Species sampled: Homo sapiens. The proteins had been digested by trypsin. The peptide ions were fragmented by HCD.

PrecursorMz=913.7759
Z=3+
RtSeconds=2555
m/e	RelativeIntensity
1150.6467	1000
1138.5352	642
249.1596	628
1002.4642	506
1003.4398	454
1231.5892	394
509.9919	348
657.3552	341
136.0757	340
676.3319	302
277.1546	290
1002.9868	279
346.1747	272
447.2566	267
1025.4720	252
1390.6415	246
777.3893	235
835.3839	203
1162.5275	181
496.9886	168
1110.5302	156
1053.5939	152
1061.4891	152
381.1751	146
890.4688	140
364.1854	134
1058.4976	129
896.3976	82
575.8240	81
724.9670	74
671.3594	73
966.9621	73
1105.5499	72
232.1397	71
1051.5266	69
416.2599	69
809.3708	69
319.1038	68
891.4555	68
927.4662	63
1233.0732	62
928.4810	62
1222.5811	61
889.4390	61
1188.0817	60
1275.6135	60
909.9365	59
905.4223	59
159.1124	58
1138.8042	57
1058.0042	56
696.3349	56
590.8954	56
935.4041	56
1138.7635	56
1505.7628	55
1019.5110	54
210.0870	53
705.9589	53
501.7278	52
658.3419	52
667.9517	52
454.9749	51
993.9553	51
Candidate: YISVGSQADTNVIDLTGDDKDDLQR at M+1
Posterior probability: 90%
PTMs: none | Chemical formula: C114H184N32O46 | Intensity explained: 41% | Protein match: Ubiquitin carboxyl-terminal hydrolase 25 (USP25, Q9UHP3) | Residues: 80-104 | Taxon: Homo sapiens | Observed mass: 2738.306 Da (M+1 peak)
Peaks accounted for: y21++ = 1138.5352, a2 = 249.1596, y18++ = 1002.4642, y23++ = 1231.5892, imm Y = 136.0757, b2 = 277.1546, b3-H2O = 346.1747, y12 = 1390.6415, y10 = 1162.5275, y9 = 1061.4891, b3 = 364.1854, y19-NH3++ isotope = 1058.4976, y17++ = 966.9621, y3 = 416.2599, y23-H2O++ = 1222.5811, y7 = 889.4390, y22++ = 1188.0817, y11 = 1275.6135, y19-NH3++ = 1058.0042, y18-NH3++ = 993.9553